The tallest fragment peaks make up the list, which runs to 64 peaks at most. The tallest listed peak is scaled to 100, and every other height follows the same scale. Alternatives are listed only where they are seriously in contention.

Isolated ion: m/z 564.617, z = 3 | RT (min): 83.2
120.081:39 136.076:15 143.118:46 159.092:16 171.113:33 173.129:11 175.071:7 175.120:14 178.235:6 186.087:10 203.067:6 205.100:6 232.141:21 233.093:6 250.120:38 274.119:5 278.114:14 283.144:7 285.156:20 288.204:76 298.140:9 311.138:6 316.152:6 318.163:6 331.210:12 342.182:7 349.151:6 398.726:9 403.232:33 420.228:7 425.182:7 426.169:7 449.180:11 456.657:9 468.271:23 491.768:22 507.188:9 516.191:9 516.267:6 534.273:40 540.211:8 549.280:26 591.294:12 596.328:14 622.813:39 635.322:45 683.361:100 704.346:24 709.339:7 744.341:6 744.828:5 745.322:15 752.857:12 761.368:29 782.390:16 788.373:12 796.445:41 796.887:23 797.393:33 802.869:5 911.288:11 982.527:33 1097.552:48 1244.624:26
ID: VANYFDWISQHVGR - firm
Chemical formula: C78H110N22O21
Calculated mass: 1690.8216 Da
Share of listed intensity explained: 69%
Backbone bonds with an ion: 13 of 13
Observed mass: 1690.829 Da
Order taken from the database: none
Fragment assignments:
683.361	y(6)
1097.552	y(9)
143.118	a(2)
796.445	y(7)
120.081	immonium F
622.813	y(10)^2
250.120	internal-NY-CO
797.393	y(13)^2+i
982.527	y(8)
171.113	b(2)
761.368	y(12)^2
549.280	y(9)^2
1244.624	y(10)
704.346	y(11)^2
468.271	y(4)
796.887	y(13)^2
491.768	y(8)^2
232.141	y(2)
285.156	b(3)
159.092	immonium W
136.076	immonium Y
596.328	y(5)
278.114	internal-NY
175.120	y(1)
788.373	y(13)-NH3^2
752.857	y(12)-NH3^2
331.210	y(3)
449.180	internal-FDW
186.087	internal-AN
398.726	y(7)^2
540.211	internal-NYFD
283.144	internal-YF-CO
342.182	y(6)^2
425.182	internal-NYF
426.169	internal-YFD
349.151	internal-ANY
311.138	internal-YF

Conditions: Peptides were generated by digestion with trypsin. These are HCD spectra acquired on Orbitrap Fusion Lumos.